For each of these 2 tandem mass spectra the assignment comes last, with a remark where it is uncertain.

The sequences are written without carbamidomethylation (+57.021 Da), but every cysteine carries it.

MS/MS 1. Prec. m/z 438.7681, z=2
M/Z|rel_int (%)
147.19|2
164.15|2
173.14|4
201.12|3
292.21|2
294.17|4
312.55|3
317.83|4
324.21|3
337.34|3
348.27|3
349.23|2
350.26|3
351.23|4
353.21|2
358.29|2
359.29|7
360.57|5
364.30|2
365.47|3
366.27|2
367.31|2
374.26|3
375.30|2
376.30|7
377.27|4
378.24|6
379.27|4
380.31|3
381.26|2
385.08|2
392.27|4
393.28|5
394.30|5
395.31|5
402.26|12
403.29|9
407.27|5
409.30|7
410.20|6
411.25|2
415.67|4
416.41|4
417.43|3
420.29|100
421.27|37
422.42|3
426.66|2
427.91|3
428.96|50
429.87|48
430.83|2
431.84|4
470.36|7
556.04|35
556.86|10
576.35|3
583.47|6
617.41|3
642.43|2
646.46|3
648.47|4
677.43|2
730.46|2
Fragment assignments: 147.19 is y1 +K; 294.17 is y2 +F; 407.27 is y3 +I; 648.47 is y5 +KL; 470.36 is b4; 583.47 is b5 +I; 730.46 is b6 +F; 201.12 is a2
Best hit: NNKLIFK - moderate / VRITLM[Oxidation]K - very weak
Precursor neutral mass: 875.522 Da

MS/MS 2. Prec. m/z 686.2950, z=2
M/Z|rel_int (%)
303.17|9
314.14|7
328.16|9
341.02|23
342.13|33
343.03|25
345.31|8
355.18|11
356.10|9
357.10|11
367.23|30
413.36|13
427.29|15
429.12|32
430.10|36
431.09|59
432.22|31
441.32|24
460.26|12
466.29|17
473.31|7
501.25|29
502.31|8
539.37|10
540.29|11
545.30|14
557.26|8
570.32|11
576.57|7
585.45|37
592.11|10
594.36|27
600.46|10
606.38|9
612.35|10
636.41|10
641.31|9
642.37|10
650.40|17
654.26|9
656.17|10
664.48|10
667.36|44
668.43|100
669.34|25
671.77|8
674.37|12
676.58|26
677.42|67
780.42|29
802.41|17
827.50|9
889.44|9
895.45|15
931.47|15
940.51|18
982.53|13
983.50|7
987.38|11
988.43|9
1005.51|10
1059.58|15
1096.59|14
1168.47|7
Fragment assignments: 367.23 is y3 +YGK; 466.29 is y4 +V; 636.41 is y6 +GL; 780.42 is y8 +GS; 895.45 is y9 +D; 982.53 is y10 +S; 1096.59 is y11 +N; 606.38 is y12++ +D; 592.11 is b5; 1005.51 is b10; 1168.47 is b11 +Y; 460.26 is b4-NH3; 987.38 is b10-H2O; 677.42 is parent-H2O++; 983.50 is y10 iso1
Best hit: CDNSDGSGLVYGK - very strong
Modified residues: only the fixed ones
Theoretical neutral mass: 1370.5772 Da
Protein match: Integrin beta-like protein 1 (ITGBL1, O95965)
Precursor neutral mass: 1370.575 Da

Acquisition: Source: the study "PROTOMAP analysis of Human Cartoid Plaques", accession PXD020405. The sample is from Homo sapiens. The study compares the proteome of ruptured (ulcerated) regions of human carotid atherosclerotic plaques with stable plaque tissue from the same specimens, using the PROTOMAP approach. Enzymatic digestion was performed using trypsin. Precursors were fragmented using CID. Fragment masses are of low resolution, good to about 0.5 m/z.